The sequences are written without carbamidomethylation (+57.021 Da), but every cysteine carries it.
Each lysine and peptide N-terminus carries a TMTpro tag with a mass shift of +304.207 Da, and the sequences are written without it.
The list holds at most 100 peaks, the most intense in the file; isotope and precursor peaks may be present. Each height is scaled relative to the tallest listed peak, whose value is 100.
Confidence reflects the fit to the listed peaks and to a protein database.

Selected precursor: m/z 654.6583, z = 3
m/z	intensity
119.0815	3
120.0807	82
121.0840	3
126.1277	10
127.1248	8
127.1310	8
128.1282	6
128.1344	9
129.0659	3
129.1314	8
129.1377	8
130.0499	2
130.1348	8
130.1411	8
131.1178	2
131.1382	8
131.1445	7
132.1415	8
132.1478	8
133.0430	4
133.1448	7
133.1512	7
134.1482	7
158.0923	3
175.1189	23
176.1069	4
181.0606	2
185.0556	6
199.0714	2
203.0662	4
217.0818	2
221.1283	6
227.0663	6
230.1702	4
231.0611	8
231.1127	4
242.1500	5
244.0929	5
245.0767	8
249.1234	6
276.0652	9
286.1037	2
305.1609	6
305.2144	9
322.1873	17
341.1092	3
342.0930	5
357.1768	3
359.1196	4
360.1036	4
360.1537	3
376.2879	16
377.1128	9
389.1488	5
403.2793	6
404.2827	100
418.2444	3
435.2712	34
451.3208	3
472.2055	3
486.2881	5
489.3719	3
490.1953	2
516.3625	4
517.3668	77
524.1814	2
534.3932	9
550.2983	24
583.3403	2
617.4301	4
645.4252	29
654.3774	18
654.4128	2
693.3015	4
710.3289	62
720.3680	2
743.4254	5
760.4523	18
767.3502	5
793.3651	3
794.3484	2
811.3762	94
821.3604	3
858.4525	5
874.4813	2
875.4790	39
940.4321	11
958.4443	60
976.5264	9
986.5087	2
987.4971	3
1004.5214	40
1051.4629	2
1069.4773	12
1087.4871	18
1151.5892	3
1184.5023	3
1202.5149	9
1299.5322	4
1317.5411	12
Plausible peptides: {"VLQDDEFTCDLFR": "99%"}
Modifications: only the fixed ones
Formula: C80[13C]7H133N19[15N]2O28S
Monoisotopic mass: 1960.9525 Da
Taxon: Rattus norvegicus
Order taken from the database: none
Peak assignments: 120.0807 -> Imm-F, 121.0840 -> Imm-F isotope, 126.1277 -> reporter, 127.1248 -> reporter, 127.1310 -> reporter, 128.1282 -> reporter, 128.1344 -> reporter, 129.1314 -> reporter, 129.1377 -> reporter, 130.1348 -> reporter, 130.1411 -> reporter, 131.1382 -> reporter, 131.1445 -> reporter, 132.1415 -> reporter, 132.1478 -> reporter, 133.0430 -> Imm-C(cam), 133.1448 -> reporter, 133.1512 -> reporter, 134.1482 -> reporter, 158.0923 -> y1-NH3, 175.1189 -> y1, 203.0662 -> internal DD-CO, 217.0818 -> internal DE-CO, 221.1283 -> internal FT-CO, 227.0663 -> internal DE-H2O, 231.0611 -> internal DD, 231.1127 -> internal FT-H2O, 242.1500 -> internal LQ, 244.0929 -> internal QD, 245.0767 -> internal DE, 249.1234 -> internal FT, 276.0652 -> internal CD, 305.1609 -> y2-NH3, 305.2144 -> intact tag, 322.1873 -> y2, 342.0930 -> internal DDE-H2O, 357.1768 -> internal LQD, 359.1196 -> internal QDD, 360.1036 -> internal DDE, 376.2879 -> a1, 377.1128 -> internal TCD, 389.1488 -> internal CDL, 404.2827 -> b1, 418.2444 -> y3-NH3, 435.2712 -> y3, 472.2055 -> internal LQDD, 489.3719 -> a2, 490.1953 -> internal TCDL, 517.3668 -> b2, 524.1814 -> internal FTCD, 550.2983 -> y4, 617.4301 -> a3, 645.4252 -> b3, 693.3015 -> y5-NH3, 710.3289 -> y5, 743.4254 -> b4-NH3, 760.4523 -> b4, 793.3651 -> y6-H2O, 794.3484 -> y6-NH3, 811.3762 -> y6, 858.4525 -> b5-NH3, 875.4790 -> b5, 940.4321 -> y7-H2O, 958.4443 -> y7, 976.5264 -> a6, 986.5087 -> b6-H2O, 987.4971 -> b6-NH3, 1004.5214 -> b6, 1069.4773 -> y8-H2O, 1087.4871 -> y8, 1151.5892 -> b7, 1184.5023 -> y9-H2O, 1202.5149 -> y9, 1299.5322 -> y10-H2O, 1317.5411 -> y10

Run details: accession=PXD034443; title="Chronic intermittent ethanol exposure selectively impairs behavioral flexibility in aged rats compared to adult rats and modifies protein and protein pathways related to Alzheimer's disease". Species: Rattus norvegicus. The proteins had been digested by trypsin. Instrument for these spectra: Q Exactive HF.